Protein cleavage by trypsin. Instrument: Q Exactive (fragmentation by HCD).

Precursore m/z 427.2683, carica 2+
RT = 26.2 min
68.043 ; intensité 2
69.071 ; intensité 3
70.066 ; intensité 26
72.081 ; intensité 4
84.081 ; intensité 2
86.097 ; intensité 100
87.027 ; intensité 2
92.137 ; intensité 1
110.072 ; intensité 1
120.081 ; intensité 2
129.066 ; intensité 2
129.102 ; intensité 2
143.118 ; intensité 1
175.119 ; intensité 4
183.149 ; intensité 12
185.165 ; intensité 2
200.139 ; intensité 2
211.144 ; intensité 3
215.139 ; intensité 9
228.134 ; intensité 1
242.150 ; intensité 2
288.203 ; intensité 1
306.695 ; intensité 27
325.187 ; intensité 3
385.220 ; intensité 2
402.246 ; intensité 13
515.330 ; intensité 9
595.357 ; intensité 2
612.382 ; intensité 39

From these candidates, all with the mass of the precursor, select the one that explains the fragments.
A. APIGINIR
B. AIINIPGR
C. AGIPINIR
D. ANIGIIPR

Best fit: C

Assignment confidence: 99%
Marked peaks: Imm-P = 70.07 | Imm-L/I = 86.10 | b2 = 129.07 | y1 = 175.12 | internal-IP-CO = 183.15 | internal-IN-CO = 200.14 | internal-IP = 211.14 | internal-IN = 228.13 | b3 = 242.15 | y2 = 288.20 | y5++ = 306.70 | internal-PIN = 325.19 | y3-NH3 = 385.22 | y3 = 402.25 | y4 = 515.33 | y5-NH3 = 595.36 | y5 = 612.38